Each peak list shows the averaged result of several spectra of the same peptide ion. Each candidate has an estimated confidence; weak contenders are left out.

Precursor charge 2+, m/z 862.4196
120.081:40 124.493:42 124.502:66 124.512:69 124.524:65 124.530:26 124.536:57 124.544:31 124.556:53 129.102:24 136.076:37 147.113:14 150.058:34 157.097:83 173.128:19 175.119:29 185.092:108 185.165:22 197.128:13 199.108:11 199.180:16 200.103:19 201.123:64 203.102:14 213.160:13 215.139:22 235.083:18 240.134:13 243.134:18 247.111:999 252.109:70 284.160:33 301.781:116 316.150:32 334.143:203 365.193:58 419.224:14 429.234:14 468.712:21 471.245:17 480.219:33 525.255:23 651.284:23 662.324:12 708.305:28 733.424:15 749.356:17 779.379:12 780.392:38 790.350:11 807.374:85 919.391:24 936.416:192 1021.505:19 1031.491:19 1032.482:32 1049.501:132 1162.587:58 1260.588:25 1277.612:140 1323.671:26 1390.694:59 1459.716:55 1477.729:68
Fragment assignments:
129.102  int GV-CO
150.058  y1
157.097  int GV
173.128  int IS-CO
185.092  int SP
201.123  int IS
215.139  int EI-CO
235.083  b2-NH3
243.134  int EI
247.111  y2
252.109  b2
316.150  int DIS
334.143  y3
365.193  b3
429.234  int IDIS
468.712  b9^2
471.245  int EIID
480.219  b4
525.255  b10^2
651.284  b6
708.305  b7
779.379  b15-NH3^2
790.350  b8-NH3
807.374  b8
919.391  b9-NH3
936.416  b9
1021.505  a10
1031.491  b10-H2O
1032.482  b10-NH3
1049.501  b10
1162.587  b11
1260.588  b12-NH3
1277.612  b12
1390.694  b13
1459.716  b14-H2O
1477.729  b14
First choice: NHLN[Deamidated]GNGVEIIDISPM
Assignment confidence: 0.90
Other contenders: NHLNGN[Deamidated]GVEIIDISPM (prob. 0.10)
The site of the modification is ambiguous.
Molecular formula: C73H118N20O26S
Theoretical neutral mass: 1722.8247 Da
Bonds covered: 13 of 15
Taxon: Escherichia coli
Stretches of unproven order: N1-H2, G5-N6

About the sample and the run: The sample under study is from Escherichia coli. The technique used to fragment the peptides was HCD.